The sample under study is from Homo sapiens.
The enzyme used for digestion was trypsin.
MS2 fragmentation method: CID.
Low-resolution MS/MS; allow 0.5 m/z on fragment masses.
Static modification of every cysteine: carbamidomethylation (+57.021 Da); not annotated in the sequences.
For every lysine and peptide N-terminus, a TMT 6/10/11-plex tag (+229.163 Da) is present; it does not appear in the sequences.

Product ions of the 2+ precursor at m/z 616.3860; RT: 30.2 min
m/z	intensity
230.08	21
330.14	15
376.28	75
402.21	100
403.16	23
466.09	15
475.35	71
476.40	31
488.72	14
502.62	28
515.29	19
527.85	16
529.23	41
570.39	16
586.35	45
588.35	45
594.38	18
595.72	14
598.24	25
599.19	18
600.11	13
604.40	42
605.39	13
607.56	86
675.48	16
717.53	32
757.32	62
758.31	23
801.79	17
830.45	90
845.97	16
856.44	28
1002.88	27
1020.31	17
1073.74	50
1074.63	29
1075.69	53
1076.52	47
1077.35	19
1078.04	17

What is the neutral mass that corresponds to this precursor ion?
M = (m/z − 1.00728) × 2 = 1230.757 Da.

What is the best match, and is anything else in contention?
GDLLEVK (0.99)

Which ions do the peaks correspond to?
376.28 [y1], 402.21 [b2], 403.16 [b2 M+1], 475.35 [y2], 476.40 [y2 M+1], 515.29 [b3], 586.35 [y3-H2O], 604.40 [y3], 605.39 [y3 M+1], 607.56 [parent-H2O++], 717.53 [y4], 757.32 [b5], 758.31 [b5 M+1], 830.45 [y5], 856.44 [b6]